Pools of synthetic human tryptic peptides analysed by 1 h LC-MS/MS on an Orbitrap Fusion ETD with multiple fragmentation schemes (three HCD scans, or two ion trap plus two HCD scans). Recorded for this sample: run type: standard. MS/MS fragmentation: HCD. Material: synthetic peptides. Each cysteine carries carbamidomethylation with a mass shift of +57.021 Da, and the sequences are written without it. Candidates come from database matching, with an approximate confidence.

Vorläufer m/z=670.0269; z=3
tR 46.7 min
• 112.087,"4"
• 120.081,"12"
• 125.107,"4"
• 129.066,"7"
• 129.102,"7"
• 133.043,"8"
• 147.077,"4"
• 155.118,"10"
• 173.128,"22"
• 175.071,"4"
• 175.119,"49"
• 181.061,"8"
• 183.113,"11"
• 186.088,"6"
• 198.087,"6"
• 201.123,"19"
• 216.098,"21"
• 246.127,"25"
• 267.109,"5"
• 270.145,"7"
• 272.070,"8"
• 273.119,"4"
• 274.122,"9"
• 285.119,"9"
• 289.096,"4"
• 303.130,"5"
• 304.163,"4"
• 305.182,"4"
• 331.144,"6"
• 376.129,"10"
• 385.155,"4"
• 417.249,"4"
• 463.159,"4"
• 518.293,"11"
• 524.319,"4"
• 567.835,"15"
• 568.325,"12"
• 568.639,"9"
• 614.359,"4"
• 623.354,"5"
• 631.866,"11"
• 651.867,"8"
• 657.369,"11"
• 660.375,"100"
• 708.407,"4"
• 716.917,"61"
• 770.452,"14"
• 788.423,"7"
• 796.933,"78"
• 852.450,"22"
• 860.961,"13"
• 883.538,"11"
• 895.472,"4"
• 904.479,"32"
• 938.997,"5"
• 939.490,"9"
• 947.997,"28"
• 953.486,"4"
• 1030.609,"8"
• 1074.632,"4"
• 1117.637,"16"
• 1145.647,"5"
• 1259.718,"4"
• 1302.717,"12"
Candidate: LSSQCLGQSFLLRTLER (99%)
Mods: only the fixed ones
Precursor mass error: +0.9 ppm
Matched intensity: 87%
Bond coverage: 13 of 16
Measured neutral mass: 2007.059 Da
Stretches of unproven order: F10-R13
Matched peaks: 175.119 y1+, 304.163 y2+, 417.249 y3+, 518.293 y4+, 524.319 y8++, 567.835 y9++, 631.866 y10++, 660.375 y11++, 716.917 y12++, 796.933 y13++, 860.961 y14++, 904.479 y15++, 947.997 y16++, 201.123 b2+, 657.369 y5-NH3+, 770.452 y6-NH3+, 883.538 y7-NH3+, 1030.609 y8-NH3+, 1117.637 y9-NH3+, 623.354 y10-NH3++, 1302.717 y11-NH3+, 651.867 y11-NH3++, 708.407 y12-NH3++, 788.423 y13-NH3++, 852.450 y14-NH3++, 895.472 y15-H2O++, 938.997 y16-H2O++, 183.113 b2-H2O+, 270.145 b3-H2O+, 173.128 a2+, 147.077 internal SS-CO, 175.071 internal SS, 186.088 internal GQ, 198.087 internal SQ-H2O, 216.098 internal SQ, 246.127 internal CL-CO, 273.119 internal GQS, 274.122 internal CL, 285.119 internal SSQ-H2O, 289.096 internal QC, 303.130 internal SSQ, 331.144 internal CLG, 376.129 internal SQC, 463.159 internal SSQC, 112.087 immonium R-NH3, 120.081 immonium F, 133.043 immonium C(cam)